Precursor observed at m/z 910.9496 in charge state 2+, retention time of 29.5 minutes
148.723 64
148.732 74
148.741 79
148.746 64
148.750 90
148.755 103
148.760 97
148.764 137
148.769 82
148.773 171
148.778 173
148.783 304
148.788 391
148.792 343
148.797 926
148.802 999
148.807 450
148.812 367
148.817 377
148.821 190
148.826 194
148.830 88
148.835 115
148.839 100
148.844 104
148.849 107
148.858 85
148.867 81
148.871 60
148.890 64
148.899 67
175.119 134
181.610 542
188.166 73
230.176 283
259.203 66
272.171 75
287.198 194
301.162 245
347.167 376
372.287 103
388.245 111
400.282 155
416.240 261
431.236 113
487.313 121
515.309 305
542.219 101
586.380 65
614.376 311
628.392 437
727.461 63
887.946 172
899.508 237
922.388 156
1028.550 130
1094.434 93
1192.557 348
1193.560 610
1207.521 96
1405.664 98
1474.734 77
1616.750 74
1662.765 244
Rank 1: [TMT6plex]-GEVVLGDEFSPDGS[Formyl]R (90%)
Mods: a TMT 6/10/11-plex tag on the N-terminus and formylation on S14
Molecular formula: C75[13C]4H122N19[15N]O29
Precursor error: +3.0 ppm
Stretches of unproven order: G1-E2, G6-D7, F9-D12, G13-S14
Peaks accounted for:
y1	175.12
y3	347.17
y8	922.39
y10	1094.43
y11	1207.52
y13	1405.66
b2	416.24
b3	515.31
b4	614.38
b5	727.46
b7	899.51
b8	1028.55
b12	1474.73
y5-NH3	542.22
a2	388.25
a3	487.31
a4	586.38

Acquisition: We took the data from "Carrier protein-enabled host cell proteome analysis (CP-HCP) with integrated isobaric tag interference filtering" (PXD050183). Taxon: Escherichia coli. Protein cleavage by trypsin. Recorded with HCD fragmentation (instrument: Orbitrap Fusion).